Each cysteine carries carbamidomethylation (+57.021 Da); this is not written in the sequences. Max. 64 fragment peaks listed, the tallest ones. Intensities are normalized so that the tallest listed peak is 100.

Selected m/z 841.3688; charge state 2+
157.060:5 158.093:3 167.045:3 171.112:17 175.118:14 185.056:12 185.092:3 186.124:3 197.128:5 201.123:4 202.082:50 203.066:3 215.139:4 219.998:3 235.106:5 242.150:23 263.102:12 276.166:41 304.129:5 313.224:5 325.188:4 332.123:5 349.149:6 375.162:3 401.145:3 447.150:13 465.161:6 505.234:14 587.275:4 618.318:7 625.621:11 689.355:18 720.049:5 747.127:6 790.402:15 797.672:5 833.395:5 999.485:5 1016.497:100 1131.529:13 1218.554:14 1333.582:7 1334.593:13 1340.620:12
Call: SNFDSDPETALNDTR
Probability: 0.99
Other contenders: none found
Modifications: none; Molecular formula: C68H104N20O30; Monoisotopic mass: 1680.7227 Da; Precursor mass error: +0.2 ppm; Bonds covered: 11 of 14; Precursor neutral mass: 1680.723 Da; Residues the ladder does not order: S1-N2, P7-E8, N12-D13
Labelled peaks:
- 158.093: y1-NH3
- 175.118: y1
- 185.056: b2-NH3
- 202.082: b2
- 203.066: int(DS)
- 235.106: int(FD-CO)
- 263.102: int(FD)
- 276.166: y2
- 332.123: b3-NH3
- 349.149: b3
- 447.150: b4-NH3
- 465.161: int(FDSD)
- 505.234: y4
- 618.318: y5
- 689.355: y6
- 790.402: y7
- 1016.497: y9
- 1131.529: y10
- 1218.554: y11
- 1333.582: y12

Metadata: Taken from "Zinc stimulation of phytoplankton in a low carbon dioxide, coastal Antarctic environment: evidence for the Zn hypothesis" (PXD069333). The peptides come from proteins digested with trypsin. Measured on Orbitrap Fusion.